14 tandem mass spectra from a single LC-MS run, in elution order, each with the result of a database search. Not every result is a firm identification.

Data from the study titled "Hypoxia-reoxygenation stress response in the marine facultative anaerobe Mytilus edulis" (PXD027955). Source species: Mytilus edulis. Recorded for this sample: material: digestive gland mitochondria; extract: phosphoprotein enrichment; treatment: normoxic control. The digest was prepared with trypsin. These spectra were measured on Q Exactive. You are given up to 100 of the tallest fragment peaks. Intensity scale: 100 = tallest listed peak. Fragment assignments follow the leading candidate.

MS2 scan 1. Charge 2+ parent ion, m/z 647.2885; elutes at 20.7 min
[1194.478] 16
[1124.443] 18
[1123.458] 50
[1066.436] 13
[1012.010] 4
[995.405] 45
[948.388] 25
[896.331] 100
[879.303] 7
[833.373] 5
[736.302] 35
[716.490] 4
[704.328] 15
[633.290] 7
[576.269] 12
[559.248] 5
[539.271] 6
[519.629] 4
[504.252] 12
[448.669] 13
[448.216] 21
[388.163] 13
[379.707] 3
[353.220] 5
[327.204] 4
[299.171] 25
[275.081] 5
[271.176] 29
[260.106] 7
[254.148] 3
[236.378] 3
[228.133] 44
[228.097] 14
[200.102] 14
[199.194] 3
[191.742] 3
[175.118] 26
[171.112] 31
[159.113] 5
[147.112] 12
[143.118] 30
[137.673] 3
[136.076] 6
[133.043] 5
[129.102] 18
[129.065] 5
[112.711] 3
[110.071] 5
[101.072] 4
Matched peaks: 175.118 y1; 228.097 b3-H2O; 504.252 y4; 559.248 y10-NH3++; 633.290 y5; 704.328 y6; 833.373 y7; 948.388 y8
Proposed peptide: GTSVDEAETNNR isolated at M+1 (confidence 90%)
Theoretical neutral mass: 1291.5640 Da
Cleavages seen: 6 of 11
Measured neutral mass: 1292.562 Da (M+1 peak)

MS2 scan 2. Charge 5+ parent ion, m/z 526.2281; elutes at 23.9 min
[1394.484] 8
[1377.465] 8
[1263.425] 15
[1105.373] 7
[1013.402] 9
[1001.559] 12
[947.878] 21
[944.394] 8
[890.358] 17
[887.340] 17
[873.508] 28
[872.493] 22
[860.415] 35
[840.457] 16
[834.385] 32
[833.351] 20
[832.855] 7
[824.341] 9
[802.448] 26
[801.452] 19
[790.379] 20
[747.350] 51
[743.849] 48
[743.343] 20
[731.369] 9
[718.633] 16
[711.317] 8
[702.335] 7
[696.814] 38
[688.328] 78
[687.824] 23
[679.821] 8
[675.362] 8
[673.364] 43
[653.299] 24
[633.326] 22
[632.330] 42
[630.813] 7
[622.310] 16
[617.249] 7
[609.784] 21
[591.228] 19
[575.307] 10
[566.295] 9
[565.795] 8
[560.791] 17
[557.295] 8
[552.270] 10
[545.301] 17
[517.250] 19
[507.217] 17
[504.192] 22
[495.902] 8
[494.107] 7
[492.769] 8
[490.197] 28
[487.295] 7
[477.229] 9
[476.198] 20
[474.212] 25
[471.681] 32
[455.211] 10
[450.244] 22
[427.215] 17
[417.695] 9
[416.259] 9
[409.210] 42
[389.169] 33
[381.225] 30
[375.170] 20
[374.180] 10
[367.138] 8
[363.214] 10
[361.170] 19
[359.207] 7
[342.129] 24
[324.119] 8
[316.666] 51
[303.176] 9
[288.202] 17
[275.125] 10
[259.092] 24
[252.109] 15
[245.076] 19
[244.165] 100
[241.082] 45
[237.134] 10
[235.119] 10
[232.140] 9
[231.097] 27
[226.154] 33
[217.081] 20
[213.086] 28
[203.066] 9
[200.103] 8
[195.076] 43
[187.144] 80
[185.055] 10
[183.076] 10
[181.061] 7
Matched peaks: 226.154 y2-H2O; 231.097 a2; 241.082 b2-H2O; 244.165 y2; 252.109 int GGH; 259.092 b2; 316.666 y6++; 342.129 b3-H2O; 363.214 y3-H2O; 367.138 int DGGH; 374.180 y7++; 375.170 int KMD; 381.225 y3; 389.169 int GGHH; 417.695 y8++; 455.211 b4-H2O; 474.212 y13+++; 490.197 int KMDD; 575.307 y5; 632.330 y6; 653.299 y12++; 718.633 y19+++; 747.350 y7; 824.341 y15-NH3++; 832.855 y15++; 833.351 y15++ isotope; 834.385 y8; 890.358 y16++; 944.394 b8-H2O; 947.878 y17++; 1013.402 y18++
Proposed peptide: EETIKMDDEDDRNNSSDGGHHPK isolated at M+1 (confidence 99%)
Theoretical neutral mass: 2625.0998 Da
Cleavages seen: 14 of 22
Measured neutral mass: 2626.104 Da (M+1 peak)

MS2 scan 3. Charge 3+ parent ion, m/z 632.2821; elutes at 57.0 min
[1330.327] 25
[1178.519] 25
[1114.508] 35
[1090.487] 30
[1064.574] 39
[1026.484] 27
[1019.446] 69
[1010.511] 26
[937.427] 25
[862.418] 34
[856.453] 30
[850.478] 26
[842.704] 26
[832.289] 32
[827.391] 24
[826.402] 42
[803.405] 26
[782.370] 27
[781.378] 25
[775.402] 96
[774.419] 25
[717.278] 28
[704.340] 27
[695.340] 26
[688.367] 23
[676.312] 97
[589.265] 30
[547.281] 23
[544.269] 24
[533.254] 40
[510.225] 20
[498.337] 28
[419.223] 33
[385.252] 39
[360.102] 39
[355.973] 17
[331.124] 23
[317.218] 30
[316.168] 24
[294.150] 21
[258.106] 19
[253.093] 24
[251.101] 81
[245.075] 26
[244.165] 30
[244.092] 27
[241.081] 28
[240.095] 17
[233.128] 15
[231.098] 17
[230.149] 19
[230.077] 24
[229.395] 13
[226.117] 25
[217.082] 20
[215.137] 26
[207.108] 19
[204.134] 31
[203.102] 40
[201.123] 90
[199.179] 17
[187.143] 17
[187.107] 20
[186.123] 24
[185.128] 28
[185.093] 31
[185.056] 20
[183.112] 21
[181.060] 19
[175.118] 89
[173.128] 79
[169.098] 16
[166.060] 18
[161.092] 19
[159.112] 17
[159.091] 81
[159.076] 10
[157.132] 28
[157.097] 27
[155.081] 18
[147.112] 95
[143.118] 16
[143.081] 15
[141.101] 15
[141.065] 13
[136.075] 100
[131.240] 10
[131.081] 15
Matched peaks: 147.112 y1; 159.091 immonium W; 173.128 a2; 183.112 b2-H2O; 201.123 b2; 230.149 y2-CH4SO; 294.150 y2; 331.124 int TND; 510.225 y4; 589.265 y11++; 1019.446 y9; 1026.484 y10-CH4SO; 1090.487 y10
Proposed peptide: ISTNDWSAEGVHSSEM[Oxidation]K isolated at M+1 (confidence 80%); alternatively something else (confidence 20%)
Measured neutral mass: 1893.824 Da (M+1 peak)

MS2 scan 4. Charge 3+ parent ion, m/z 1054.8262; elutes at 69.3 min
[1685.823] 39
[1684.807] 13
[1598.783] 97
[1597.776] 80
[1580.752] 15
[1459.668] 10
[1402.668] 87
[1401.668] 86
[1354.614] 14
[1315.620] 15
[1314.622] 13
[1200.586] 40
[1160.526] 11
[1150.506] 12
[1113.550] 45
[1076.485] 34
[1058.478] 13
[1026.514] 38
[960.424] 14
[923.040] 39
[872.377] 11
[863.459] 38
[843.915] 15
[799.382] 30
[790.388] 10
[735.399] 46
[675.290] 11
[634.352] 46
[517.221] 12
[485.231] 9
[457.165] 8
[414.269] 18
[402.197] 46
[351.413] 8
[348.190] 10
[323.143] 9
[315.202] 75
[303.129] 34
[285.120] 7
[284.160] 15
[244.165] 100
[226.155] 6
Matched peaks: 226.155 y2-H2O; 244.165 y2; 284.160 int SPV; 285.120 b3-H2O; 303.129 b3; 315.202 y3; 402.197 b4; 414.269 y4; 485.231 int PVSNS; 517.221 b5; 634.352 y6; 675.290 b7; 735.399 y7; 790.388 y15-H2O++; 799.382 y15++; 863.459 y8; 1026.514 y9; 1058.478 b11-H2O; 1076.485 b11; 1113.550 y10; 1200.586 y11; 1314.622 y12; 1315.620 y12 isotope; 1401.668 y13; 1402.668 y13 isotope; 1580.752 y15-NH3; 1597.776 y15; 1598.783 y15 isotope; 1684.807 y16; 1685.823 y16 isotope
Proposed peptide: SSQVN[Deamidated]GTSTNVTNNASPVSNSSYQTGYVAPK isolated at M+2 (confidence 90%)
Theoretical neutral mass: 3159.4592 Da
Cleavages seen: 18 of 30
Measured neutral mass: 3161.457 Da (M+2 peak)

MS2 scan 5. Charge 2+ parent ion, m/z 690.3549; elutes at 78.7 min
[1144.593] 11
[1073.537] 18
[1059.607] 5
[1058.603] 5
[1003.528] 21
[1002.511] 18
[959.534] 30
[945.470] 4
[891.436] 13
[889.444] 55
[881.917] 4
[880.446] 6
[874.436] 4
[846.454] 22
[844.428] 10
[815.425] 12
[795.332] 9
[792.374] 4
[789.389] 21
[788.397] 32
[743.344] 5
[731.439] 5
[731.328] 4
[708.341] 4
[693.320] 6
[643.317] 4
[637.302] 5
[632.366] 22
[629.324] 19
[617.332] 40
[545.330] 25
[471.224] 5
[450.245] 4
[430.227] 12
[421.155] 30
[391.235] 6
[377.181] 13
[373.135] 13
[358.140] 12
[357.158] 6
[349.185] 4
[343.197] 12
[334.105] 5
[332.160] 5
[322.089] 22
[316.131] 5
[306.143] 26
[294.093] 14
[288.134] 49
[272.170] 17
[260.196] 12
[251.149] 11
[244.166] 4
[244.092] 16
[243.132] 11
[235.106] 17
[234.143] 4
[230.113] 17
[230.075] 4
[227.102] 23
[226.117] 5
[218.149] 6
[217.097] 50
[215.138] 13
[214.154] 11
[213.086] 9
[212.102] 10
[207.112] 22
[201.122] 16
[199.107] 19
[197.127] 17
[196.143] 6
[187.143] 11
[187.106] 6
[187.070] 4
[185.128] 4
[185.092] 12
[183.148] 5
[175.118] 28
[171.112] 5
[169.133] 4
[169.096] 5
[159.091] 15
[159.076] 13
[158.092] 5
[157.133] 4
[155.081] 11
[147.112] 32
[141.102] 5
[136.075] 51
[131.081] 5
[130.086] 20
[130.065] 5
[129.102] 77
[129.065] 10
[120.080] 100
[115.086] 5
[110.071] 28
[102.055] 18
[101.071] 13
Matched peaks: 102.055 immonium E; 120.080 immonium F; 129.102 y1-H2O; 130.086 y1-NH3; 147.112 y1; 207.112 a2; 212.102 int SAA-H2O; 217.097 b2-H2O; 230.113 int SAA; 235.106 b2; 260.196 y2; 288.134 b3-H2O; 306.143 b3; 343.197 int SAAL; 349.185 a4; 358.140 int PEM; 377.181 b4; 391.235 y3; 471.224 int PEML; 617.332 y5; 788.397 y7; 889.444 y8; 1002.511 y9; 1144.593 y11
Proposed peptide: FSAALTGNPEMLK isolated at M+1 (confidence 99%)
Theoretical neutral mass: 1377.6962 Da
Cleavages seen: 9 of 12
Measured neutral mass: 1378.695 Da (M+1 peak)

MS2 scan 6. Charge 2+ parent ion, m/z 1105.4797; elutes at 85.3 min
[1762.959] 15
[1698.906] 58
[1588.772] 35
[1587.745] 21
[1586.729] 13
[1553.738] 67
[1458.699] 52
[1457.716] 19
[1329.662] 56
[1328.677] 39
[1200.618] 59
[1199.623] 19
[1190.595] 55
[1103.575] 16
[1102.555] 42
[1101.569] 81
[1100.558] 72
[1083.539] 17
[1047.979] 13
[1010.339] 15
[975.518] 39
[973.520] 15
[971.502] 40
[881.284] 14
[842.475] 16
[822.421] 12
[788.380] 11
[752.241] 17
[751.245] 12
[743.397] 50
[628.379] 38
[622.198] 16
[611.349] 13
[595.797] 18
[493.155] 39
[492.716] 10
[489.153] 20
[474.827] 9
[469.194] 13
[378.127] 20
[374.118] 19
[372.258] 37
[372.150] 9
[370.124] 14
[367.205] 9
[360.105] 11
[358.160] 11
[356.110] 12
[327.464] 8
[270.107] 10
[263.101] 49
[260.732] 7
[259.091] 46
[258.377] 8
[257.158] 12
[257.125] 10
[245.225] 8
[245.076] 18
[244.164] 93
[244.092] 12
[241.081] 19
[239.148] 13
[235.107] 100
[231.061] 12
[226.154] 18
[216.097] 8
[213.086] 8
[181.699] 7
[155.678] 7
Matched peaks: 226.154 y2-H2O; 235.107 a2; 244.164 y2; 263.101 b2; 356.110 int DEE-H2O; 358.160 int EEV; 360.105 int DDE; 372.150 int DQQ; 372.258 y3; 374.118 int DEE; 378.127 b3; 493.155 b4; 611.349 y5-NH3; 622.198 b5; 628.379 y5; 743.397 y6; 751.245 b6; 842.475 y7; 971.502 y8; 1083.539 y9-NH3; 1100.558 y9; 1101.569 y9 isotope; 1199.623 y10; 1200.618 y10 isotope; 1328.677 y11; 1457.716 y12; 1586.729 y13; 1587.745 y13 isotope
Proposed peptide: DFDDEEEEVEEVDQQKPK isolated at M+2 (confidence 99%)
Theoretical neutral mass: 2206.9390 Da
Cleavages seen: 14 of 17
Measured neutral mass: 2208.945 Da (M+2 peak)

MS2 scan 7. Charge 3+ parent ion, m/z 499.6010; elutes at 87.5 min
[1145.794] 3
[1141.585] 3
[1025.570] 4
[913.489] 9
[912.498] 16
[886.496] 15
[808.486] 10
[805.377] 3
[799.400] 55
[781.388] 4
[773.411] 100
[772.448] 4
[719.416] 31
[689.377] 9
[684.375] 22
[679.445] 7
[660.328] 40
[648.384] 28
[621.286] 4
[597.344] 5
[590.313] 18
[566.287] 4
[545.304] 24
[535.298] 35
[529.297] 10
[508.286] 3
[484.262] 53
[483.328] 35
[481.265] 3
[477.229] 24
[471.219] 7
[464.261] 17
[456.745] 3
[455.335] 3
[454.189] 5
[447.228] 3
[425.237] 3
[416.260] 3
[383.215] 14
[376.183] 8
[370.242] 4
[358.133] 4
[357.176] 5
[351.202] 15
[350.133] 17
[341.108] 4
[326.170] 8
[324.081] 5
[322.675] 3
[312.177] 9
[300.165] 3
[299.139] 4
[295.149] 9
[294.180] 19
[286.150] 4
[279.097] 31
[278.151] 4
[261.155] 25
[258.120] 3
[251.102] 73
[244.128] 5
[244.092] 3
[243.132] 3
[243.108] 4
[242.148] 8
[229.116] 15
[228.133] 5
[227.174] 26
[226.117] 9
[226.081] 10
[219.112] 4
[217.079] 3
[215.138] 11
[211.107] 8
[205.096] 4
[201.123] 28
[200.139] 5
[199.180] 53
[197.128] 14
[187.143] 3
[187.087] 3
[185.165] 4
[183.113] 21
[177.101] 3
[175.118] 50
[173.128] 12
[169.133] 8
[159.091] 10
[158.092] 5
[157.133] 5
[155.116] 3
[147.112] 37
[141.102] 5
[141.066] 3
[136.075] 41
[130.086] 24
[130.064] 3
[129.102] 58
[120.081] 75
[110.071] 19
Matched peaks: 110.071 immonium H; 158.092 y1-NH3; 175.118 y1; 200.139 a2; 211.107 b2-NH3; 228.133 b2; 295.149 y2-NH3; 312.177 y2; 383.215 y3; 454.189 b4-NH3; 456.745 y8++; 471.219 b4; 484.262 y4; 566.287 b5-H2O; 597.344 y5; 684.375 y6; 781.388 y7-H2O; 799.400 y7; 912.498 y8; 1025.570 y9
Proposed peptide: LNQDLIDSITAHR isolated at M+1 (confidence 99%)
Theoretical neutral mass: 1494.7791 Da
Cleavages seen: 10 of 12
Measured neutral mass: 1495.781 Da (M+1 peak)

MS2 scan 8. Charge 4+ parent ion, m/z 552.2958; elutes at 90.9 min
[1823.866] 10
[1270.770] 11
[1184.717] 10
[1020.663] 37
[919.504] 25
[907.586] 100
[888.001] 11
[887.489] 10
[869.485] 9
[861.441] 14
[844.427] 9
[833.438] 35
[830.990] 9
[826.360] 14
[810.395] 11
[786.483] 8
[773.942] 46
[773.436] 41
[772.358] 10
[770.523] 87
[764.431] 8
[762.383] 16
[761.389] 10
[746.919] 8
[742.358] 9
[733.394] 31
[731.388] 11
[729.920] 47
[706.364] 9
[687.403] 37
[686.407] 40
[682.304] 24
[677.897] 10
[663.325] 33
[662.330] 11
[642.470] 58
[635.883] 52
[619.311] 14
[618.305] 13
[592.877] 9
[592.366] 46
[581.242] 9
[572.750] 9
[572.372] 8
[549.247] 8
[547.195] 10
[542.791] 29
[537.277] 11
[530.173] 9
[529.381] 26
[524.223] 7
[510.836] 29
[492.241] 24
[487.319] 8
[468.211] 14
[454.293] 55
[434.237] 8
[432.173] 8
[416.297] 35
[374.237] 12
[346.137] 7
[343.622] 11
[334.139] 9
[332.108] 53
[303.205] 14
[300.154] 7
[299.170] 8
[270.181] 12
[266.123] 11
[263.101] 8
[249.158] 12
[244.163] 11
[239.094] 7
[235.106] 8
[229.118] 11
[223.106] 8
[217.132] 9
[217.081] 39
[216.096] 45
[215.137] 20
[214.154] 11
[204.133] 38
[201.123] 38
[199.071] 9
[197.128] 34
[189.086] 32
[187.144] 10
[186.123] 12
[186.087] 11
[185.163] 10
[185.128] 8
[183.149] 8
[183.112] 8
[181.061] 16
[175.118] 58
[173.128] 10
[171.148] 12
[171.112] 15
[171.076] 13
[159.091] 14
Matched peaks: 171.076 int ST-H2O; 173.128 int LS-CO; 175.118 y1; 183.112 int LS-H2O; 189.086 int ST; 199.071 b2-NH3; 201.123 int LS; 216.096 b2; 217.081 int SE; 229.118 int DL; 266.123 int HQ; 303.205 y7+++; 332.108 int SED; 416.297 y3; 432.173 b4; 454.293 y7++; 510.836 y8++; 529.381 y4; 530.173 b5-NH3; 547.195 b5; 592.366 y9++; 635.883 y10++; 642.470 y5; 677.897 y11-NH3++; 686.407 y11++; 729.920 y12++; 764.431 y13-H2O++; 770.523 y6; 773.436 y13++; 773.942 y13++ isotope; 887.489 y15++; 907.586 y7; 1020.663 y8; 1270.770 y10
Proposed peptide: SQSEDLSSTSYLHQLLLKR isolated at M+1 (confidence 99%)
Theoretical neutral mass: 2204.1437 Da
Cleavages seen: 15 of 18
Measured neutral mass: 2205.154 Da (M+1 peak)

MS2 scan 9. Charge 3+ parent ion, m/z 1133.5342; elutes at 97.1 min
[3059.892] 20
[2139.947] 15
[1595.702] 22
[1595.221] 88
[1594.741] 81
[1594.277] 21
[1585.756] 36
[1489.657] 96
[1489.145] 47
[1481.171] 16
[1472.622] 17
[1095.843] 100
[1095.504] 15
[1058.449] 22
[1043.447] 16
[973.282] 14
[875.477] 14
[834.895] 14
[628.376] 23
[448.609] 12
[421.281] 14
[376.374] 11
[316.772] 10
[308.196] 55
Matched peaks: 308.196 b3; 421.281 b4; 628.376 y5; 1095.504 y28+++; 1095.843 y28+++ isotope; 1489.145 y25++; 1489.657 y25++ isotope
Proposed peptide: LPPLPGTETQRDFDDEEEEVEEVDQQKPK isolated at M+1 (confidence 30%); alternatively LPPLPGTETQ[Deamidated]RDFDDEEEEVEEVDQQKPK (confidence 30%); alternatively something else (confidence 40%)
Measured neutral mass: 3397.581 Da (M+1 peak)

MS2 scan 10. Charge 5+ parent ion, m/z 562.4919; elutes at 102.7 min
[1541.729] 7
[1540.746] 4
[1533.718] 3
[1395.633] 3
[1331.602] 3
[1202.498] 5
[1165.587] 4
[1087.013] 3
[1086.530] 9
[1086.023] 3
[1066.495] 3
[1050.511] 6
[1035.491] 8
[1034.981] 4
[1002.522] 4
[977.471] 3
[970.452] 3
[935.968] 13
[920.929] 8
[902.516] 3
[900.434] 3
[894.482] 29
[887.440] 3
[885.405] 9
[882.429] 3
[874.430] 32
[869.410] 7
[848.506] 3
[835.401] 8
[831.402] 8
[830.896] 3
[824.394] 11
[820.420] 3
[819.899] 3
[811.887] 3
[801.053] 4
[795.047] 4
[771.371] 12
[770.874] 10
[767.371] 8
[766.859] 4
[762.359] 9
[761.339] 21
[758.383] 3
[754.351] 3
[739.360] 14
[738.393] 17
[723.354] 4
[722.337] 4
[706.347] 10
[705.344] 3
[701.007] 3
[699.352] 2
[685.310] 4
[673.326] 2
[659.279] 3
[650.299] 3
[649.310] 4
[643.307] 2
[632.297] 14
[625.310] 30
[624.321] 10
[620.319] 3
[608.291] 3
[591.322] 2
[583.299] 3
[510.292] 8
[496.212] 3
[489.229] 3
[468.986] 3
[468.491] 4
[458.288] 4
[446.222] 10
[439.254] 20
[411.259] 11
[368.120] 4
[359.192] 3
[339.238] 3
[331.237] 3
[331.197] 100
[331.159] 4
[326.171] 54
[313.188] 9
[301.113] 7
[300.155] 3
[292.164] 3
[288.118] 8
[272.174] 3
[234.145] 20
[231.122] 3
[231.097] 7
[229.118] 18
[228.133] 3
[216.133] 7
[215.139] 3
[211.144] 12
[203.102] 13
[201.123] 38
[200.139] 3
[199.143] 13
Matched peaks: 199.143 b2; 216.133 y2-H2O; 234.145 y2; 300.155 int DIA; 301.113 int AND; 313.188 y3-H2O; 326.171 int PID; 331.197 y3; 339.238 int PIK; 368.120 int HDD; 439.254 int PIDI; 446.222 y4; 496.212 int KHDD; 510.292 int PIDIA; 583.299 y9++; 591.322 int PIKHD; 624.321 y15+++; 632.297 y5; 706.347 int PIKHDD; 761.339 y6; 766.859 y12++; 830.896 y13++; 831.402 y13++ isotope; 874.430 y7; 887.440 y14++; 935.968 y15++; 1002.522 y8; 1050.511 y17++; 1086.023 y18++; 1086.530 y18++ isotope; 1165.587 y9; 1395.633 y11
Proposed peptide: VVPIDIANDPIKHDDYKLEWDPSK isolated at M+1 (confidence 99%)
Theoretical neutral mass: 2806.4178 Da
Cleavages seen: 16 of 23
Measured neutral mass: 2807.423 Da (M+1 peak)

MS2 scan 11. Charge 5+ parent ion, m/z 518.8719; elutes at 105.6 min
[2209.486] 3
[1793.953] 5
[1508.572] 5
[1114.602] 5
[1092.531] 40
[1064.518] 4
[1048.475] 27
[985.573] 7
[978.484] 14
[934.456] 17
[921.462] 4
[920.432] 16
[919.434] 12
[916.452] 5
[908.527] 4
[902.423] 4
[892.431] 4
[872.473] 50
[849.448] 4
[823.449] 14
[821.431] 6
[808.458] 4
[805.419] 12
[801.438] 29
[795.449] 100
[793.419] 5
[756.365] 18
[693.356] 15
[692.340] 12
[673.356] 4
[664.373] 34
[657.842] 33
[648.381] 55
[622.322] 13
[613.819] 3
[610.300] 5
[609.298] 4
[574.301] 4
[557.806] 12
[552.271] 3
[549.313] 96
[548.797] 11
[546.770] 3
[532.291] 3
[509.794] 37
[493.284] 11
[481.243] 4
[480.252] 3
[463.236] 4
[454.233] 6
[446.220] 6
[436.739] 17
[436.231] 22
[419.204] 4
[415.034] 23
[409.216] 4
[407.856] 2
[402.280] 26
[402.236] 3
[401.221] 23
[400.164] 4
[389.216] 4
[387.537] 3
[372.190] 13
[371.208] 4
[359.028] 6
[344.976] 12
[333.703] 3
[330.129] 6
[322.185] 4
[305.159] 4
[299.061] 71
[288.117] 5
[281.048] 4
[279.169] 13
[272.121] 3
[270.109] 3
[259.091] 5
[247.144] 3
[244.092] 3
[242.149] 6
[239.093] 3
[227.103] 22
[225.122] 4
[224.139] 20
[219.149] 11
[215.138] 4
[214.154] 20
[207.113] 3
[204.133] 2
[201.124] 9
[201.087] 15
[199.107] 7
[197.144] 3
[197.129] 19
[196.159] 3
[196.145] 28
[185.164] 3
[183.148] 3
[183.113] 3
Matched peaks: 270.109 b3-H2O; 272.121 int AAE; 288.117 b3; 322.185 int IAH; 330.129 int AEE; 401.221 y6++; 402.280 y3; 436.739 y7++; 481.243 int ELTH; 493.284 y8++; 546.770 b10++; 548.797 y9-H2O++; 557.806 y9++; 613.819 y10-NH3++; 622.322 y10++; 657.842 y11++; 664.373 y5; 693.356 y12++; 801.438 y6; 849.448 b8; 872.473 y7; 978.484 b9; 985.573 y8; 1092.531 b10; 1114.602 y9
Proposed peptide: SAELTHPIENIAAEEIAHFDKVR (confidence 99%)
Theoretical neutral mass: 2589.3187 Da
Cleavages seen: 13 of 22
Measured neutral mass: 2589.323 Da
Peptide ends: one end was not made by the enzyme

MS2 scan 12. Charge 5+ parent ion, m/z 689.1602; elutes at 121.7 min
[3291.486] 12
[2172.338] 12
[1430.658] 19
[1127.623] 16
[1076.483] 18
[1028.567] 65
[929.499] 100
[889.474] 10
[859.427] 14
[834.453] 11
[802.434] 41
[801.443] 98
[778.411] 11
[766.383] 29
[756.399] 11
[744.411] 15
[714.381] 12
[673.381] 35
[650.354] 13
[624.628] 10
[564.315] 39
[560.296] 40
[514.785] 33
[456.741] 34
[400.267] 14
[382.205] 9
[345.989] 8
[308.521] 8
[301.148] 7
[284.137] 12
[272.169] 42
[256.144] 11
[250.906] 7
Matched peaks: 256.144 int PW-CO; 272.169 y2; 284.137 int PW; 301.148 int AGAT; 400.267 y3; 456.741 y8-NH3++; 514.785 y9++; 560.296 y4; 564.315 y10++; 650.354 y12++; 673.381 y5; 714.381 y14++; 744.411 y6; 778.411 y16++; 801.443 y7; 929.499 y8; 1028.567 y9; 1127.623 y10; 1430.658 b12
Proposed peptide: APWPNTKDDYELKDVIGAGATAVVQGAIC[Carbamidomethyl]KPR isolated at M+1 (confidence 90%)
Theoretical neutral mass: 3439.7558 Da
Cleavages seen: 13 of 31
Measured neutral mass: 3440.765 Da (M+1 peak)

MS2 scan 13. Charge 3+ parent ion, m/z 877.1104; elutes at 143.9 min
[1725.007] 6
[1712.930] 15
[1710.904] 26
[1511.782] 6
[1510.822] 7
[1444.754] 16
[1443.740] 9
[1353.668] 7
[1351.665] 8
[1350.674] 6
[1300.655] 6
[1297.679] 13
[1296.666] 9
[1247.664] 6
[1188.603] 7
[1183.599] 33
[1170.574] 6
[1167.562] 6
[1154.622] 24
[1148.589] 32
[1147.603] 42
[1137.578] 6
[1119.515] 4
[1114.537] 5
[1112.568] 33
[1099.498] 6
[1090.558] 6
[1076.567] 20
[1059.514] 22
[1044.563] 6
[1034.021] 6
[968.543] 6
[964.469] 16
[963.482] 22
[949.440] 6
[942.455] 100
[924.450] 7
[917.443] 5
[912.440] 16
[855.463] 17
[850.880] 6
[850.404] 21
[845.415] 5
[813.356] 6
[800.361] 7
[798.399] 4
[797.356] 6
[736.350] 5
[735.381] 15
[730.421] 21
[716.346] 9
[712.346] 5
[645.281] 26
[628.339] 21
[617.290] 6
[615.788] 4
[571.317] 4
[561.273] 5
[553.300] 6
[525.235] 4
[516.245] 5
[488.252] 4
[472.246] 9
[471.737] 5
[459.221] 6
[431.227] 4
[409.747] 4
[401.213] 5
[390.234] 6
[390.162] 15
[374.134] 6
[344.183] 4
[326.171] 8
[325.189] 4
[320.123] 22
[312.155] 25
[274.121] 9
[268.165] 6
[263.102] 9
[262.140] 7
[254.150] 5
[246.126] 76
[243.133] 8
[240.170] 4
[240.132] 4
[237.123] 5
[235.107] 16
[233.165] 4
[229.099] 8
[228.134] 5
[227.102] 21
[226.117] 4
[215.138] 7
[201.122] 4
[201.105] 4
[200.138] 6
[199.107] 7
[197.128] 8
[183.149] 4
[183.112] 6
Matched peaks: 246.126 a2; 262.140 y2; 268.165 int PGL; 274.121 b2; 312.155 int PVD; 320.123 int DFG; 390.162 int PEY; 390.234 y3; 459.221 int PVDF; 471.737 y7++; 516.245 int PVDFG; 553.300 y4; 845.415 y6; 924.450 y7-H2O; 942.455 y7; 1112.568 y9; 1167.562 b11-H2O; 1183.599 y10; 1296.666 y11; 1297.679 y11 isotope; 1443.740 y12; 1444.754 y12 isotope; 1710.904 y15
Proposed peptide: C[Carbamidomethyl]LPVDFGEPGLFIAGIPEYYKDK isolated at M+1 (confidence 99%)
Theoretical neutral mass: 2627.2982 Da
Cleavages seen: 11 of 22
Measured neutral mass: 2628.309 Da (M+1 peak)

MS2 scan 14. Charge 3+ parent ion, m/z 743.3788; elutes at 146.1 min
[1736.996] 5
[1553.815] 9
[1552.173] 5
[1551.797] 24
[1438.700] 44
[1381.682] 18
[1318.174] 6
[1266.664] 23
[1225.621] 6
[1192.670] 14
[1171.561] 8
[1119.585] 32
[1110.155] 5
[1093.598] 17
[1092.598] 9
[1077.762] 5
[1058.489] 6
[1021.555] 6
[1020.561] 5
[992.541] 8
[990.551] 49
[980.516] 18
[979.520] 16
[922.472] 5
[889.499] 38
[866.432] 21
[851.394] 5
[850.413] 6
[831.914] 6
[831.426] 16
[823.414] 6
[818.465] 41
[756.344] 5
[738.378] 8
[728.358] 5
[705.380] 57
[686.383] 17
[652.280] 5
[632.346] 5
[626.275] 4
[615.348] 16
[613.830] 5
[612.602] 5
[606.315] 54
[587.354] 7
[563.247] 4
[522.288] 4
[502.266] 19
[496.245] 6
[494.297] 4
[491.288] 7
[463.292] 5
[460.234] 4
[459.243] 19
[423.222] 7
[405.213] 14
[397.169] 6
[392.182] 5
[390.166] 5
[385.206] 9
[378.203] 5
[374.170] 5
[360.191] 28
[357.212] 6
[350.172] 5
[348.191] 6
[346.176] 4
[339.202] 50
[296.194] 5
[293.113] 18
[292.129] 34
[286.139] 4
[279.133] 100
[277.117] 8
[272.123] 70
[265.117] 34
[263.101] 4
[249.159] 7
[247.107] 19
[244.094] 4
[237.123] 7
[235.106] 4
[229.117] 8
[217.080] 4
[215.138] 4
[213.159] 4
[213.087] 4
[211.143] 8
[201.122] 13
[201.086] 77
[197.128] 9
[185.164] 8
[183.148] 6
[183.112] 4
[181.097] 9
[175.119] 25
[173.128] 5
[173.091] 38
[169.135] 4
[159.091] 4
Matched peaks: 173.091 a2; 175.119 y1; 185.164 int LV-CO; 201.086 b2; 213.159 int LV; 235.106 int DF-CO; 263.101 int DF; 272.123 b3; 277.117 int FE; 286.139 int LGD; 292.129 int YQ; 348.191 int ALY; 357.212 a4; 385.206 b4; 405.213 int LYQ; 459.243 y3; 606.315 y4; 705.380 y5; 818.465 y6; 831.426 y14-H2O++; 831.914 y14-NH3++; 889.499 y7; 990.551 y8; 1119.585 y9; 1266.664 y10; 1381.682 y11; 1438.700 y12; 1551.797 y13
Proposed peptide: AEALYQLGDFETALVFFHR isolated at M+1 (confidence 99%)
Theoretical neutral mass: 2226.1110 Da
Cleavages seen: 15 of 18
Measured neutral mass: 2227.115 Da (M+1 peak)